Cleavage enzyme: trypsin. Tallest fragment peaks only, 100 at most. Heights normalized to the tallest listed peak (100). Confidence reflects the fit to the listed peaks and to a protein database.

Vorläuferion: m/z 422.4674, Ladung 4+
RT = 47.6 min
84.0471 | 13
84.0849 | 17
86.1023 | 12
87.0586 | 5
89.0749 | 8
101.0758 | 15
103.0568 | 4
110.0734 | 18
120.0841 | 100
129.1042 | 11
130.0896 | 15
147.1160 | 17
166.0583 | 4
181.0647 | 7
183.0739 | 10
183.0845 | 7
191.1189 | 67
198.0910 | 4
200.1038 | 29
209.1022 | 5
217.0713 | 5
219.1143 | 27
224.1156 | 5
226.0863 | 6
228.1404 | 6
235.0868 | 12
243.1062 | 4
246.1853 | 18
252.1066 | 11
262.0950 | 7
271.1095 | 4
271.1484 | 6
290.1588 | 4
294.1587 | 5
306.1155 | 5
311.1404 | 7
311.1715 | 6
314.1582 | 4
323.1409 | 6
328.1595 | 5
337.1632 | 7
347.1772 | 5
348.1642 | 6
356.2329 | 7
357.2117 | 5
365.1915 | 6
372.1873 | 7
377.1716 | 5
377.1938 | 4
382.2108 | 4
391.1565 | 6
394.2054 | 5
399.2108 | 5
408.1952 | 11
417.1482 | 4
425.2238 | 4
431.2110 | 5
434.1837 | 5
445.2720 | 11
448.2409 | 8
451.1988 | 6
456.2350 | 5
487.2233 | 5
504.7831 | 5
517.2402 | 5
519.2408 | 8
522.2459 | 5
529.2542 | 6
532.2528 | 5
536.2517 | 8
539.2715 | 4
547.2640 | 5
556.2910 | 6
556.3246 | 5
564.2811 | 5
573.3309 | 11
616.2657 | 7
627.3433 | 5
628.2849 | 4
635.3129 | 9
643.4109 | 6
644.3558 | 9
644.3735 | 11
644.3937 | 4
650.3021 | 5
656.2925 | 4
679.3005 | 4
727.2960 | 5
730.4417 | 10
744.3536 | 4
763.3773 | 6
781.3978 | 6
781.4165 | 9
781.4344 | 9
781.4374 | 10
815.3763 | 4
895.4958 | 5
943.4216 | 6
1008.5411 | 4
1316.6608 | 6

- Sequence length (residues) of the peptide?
  Number of residues: 15.

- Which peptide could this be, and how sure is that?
  #1 AFAQNM(+15.99)LNHAQVQAK, probability 0.95

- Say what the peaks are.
  191.12: a2
219.11: b2
110.07: immonium H
445.27: y4
644.37: y6
573.33: y5
781.43: y7
635.31: y11^2+
448.24: y8^2+
337.16: internal-HAQ
365.19: internal-LNH
522.25: b9^2+
532.25: b5
627.34: y6-NH3
504.78: y9^2+
1008.54: y9
539.27: y14^3+

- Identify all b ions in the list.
  b2, b5 and b9.